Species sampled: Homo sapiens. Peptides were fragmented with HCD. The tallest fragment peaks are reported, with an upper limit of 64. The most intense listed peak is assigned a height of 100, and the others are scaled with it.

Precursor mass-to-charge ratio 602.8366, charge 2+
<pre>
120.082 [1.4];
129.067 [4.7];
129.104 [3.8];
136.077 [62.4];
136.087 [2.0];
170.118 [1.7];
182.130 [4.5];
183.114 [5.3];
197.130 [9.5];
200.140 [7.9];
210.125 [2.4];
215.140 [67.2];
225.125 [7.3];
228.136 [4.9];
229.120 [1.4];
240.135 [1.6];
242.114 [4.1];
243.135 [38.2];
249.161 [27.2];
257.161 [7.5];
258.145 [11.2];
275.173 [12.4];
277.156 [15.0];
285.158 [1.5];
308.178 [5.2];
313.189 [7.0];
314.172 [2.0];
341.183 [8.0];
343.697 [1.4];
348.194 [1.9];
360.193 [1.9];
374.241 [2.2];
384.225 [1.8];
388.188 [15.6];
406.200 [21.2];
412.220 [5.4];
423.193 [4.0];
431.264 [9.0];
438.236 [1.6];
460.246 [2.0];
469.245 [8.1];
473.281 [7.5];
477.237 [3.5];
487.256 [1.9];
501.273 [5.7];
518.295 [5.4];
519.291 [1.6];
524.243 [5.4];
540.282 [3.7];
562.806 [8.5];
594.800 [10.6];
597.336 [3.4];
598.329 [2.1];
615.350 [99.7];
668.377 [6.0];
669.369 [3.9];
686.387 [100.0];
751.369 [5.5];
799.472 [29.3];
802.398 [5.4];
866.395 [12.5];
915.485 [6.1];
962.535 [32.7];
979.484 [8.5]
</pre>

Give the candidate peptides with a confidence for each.
EIYIAPSGVQK
Confidence in the match: firm, 99%

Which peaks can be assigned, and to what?
ion	m/z
y1-H2O	129.104
Imm-Y	136.077
VQ-CO internal	200.140
a2	215.140
b2-H2O	225.125
VQ internal	228.136
PSG internal	242.114
b2	243.135
IY-CO internal	249.161
y2-H2O	257.161
y2-NH3	258.145
y2	275.173
IY internal	277.156
GVQ internal	285.158
y6(2+)	308.178
PSGV internal	341.183
y7(2+)	343.697
YIA internal	348.194
y3	374.241
b3-H2O	388.188
b3	406.200
y4	431.264
PSGVQ internal	469.245
b4-H2O	501.273
y5	518.295
y6-H2O	597.336
y6-NH3	598.329
y6	615.350
y7-H2O	668.377
b6-H2O	669.369
y7	686.387
y8	799.472
y9	962.535

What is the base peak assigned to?
Peak at m/z 686.387, assigned y7: the last 7 residues (APSGVQK), charge 1+.

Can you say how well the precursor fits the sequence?
We calculate m/z 602.8322, so the error is +7.2 ppm.

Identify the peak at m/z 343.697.
The annotation at m/z 343.697 is y7(2+), which stands for the last 7 residues (APSGVQK), charge 2+.

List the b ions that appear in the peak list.
b2 and b3.